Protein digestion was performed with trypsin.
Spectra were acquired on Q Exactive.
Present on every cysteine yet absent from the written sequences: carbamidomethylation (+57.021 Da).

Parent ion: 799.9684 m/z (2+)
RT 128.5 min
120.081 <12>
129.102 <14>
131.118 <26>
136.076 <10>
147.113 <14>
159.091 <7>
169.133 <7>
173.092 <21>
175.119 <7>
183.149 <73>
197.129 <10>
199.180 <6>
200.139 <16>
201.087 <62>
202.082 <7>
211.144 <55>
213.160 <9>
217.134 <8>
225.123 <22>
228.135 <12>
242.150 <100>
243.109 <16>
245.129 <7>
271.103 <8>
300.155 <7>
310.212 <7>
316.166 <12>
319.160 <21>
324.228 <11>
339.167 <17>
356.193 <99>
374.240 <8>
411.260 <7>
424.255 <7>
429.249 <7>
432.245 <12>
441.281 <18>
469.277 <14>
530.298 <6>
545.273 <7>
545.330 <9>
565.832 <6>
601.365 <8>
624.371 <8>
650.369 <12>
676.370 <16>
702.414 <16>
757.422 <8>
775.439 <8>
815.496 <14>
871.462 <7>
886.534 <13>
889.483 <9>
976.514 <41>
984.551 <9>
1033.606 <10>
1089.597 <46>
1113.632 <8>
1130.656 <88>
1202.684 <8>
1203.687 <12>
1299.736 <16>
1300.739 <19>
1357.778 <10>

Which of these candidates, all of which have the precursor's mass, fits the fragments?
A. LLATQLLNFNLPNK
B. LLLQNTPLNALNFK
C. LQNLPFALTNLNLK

The answer is C.

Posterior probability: 0.99
Ion assignments: 147.113 y(1), 374.240 y(3), 601.365 y(5), 702.414 y(6), 815.496 y(7), 886.534 y(8), 1033.606 y(9), 1130.656 y(10), 565.832 y(10) 2+, 1357.778 y(12), 242.150 b(2), 356.193 b(3), 469.277 b(4), 129.102 y(1)-H2O, 1113.632 y(10)-NH3, 225.123 b(2)-NH3, 339.167 b(3)-NH3, 441.281 a(4), 316.166 int(PFA), 429.249 int(LPFA), 530.298 int(PFALT), 120.081 immonium F